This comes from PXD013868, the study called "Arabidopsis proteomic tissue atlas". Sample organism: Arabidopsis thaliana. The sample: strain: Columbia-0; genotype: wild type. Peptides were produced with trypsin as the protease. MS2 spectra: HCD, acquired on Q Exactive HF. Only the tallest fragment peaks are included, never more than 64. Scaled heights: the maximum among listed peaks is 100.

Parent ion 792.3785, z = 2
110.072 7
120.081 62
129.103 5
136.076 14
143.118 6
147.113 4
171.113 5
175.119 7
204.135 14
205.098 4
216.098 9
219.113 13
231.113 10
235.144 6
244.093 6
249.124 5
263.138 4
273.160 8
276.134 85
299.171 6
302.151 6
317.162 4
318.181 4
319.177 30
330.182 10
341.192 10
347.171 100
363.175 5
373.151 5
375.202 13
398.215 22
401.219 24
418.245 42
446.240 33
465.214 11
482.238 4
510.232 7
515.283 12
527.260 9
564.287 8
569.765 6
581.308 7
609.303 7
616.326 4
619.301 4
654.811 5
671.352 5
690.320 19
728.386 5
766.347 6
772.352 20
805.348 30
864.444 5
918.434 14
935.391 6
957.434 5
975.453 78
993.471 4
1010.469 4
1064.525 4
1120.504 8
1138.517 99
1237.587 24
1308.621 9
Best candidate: AGFAVYGIDYEGHGK
Estimated probability: 99%
Modified residues: none
Error: +0.5 ppm
Bonds covered: 12 of 14
Fragment annotation:
- 147.113: y1
- 204.135: y2
- 341.192: y3
- 398.215: y4
- 527.260: y5
- 690.320: y6
- 805.348: y7
- 918.434: y8
- 975.453: y9
- 1138.517: y10
- 569.765: y10^2+
- 1237.587: y11
- 619.301: y11^2+
- 1308.621: y12
- 654.811: y12^2+
- 276.134: b3
- 347.171: b4
- 446.240: b5
- 609.303: b6
- 129.103: y1-H2O
- 510.232: y5-NH3
- 957.434: y9-H2O
- 1120.504: y10-H2O
- 319.177: a4
- 418.245: a5
- 581.308: a6
- 143.118: internal AV-CO
- 171.113: internal AV
- 205.098: internal GF
- 219.113: internal FA
- 235.144: internal VY-CO
- 263.138: internal VY
- 318.181: internal FAV
- 375.202: internal GFAV
- 110.072: imm H
- 120.081: imm F
- 136.076: imm Y